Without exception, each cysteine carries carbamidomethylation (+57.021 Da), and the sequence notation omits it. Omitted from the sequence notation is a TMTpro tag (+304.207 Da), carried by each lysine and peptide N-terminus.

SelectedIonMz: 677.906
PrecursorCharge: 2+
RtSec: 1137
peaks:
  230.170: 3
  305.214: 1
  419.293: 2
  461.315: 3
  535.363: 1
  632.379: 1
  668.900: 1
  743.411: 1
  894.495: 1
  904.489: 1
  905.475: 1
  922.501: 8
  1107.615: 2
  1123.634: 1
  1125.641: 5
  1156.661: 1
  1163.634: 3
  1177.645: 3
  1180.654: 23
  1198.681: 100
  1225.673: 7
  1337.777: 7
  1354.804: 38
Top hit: RGNQSGK
Posterior probability: 90%
Runners-up: none
Monoisotopic mass: 1353.7974 Da | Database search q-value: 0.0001 | Protein's organism: Mus musculus | Observed mass: 1353.797 Da
Peak annotations: 894.495 is y6; 461.315 is b1 +R; 632.379 is b3 +GN; 904.489 is b6 +QSG; 743.411 is b4-NH3; 668.900 is precursor-H2O²⁺; 1354.804 is precursor; 305.214 is intact tag

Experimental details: The biological source of the sample is Mus musculus. Sample conditions: material: chondrocytes; extract: total protein (unenriched); fraction: 07. The sample was digested using trypsin. Acquisition instrument: Orbitrap Fusion Lumos.